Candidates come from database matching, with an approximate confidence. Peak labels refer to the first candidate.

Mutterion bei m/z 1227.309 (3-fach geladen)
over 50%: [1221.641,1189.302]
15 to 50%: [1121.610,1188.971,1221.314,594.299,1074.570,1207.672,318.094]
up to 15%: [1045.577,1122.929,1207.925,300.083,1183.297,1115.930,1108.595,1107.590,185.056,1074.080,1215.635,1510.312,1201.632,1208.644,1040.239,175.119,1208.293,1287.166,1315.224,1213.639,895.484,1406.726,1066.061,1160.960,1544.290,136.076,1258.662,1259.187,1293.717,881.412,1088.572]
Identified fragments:
* 175.119 = y1+
* 594.299 = y5+
* 881.412 = y8+
* 1107.590 = y10+
* 1406.726 = y13+
* 895.484 = y16++
* 1074.080 = y19++
* 1121.610 = y29+++
* 1188.971 = y31+++
* 318.094 = b3+
* 1287.166 = b22++
* 185.056 = b2-H2O+
* 300.083 = b3-H2O+
* 1213.639 = b21-H2O++
* 1221.314 = p-H2O+++
* 1221.641 = p-NH3+++
* 136.076 = immonium Y
* 1108.595 = y10+ 13C
* 1189.302 = y31+++ 13C
Proposed peptide: DSDVEVYNIIKKESNRQRVGLELIASENFASR
Estimated probability: 90%
PTMs: none
Intensity explained: 67%
Protein: Serine hydroxymethyltransferase, cytosolic (SHMT1, P34896)
Position in protein: 28-59
Measured neutral mass: 3678.905 Da

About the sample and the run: The material is from Homo sapiens. Enzyme: trypsin. Fragmentation | HCD.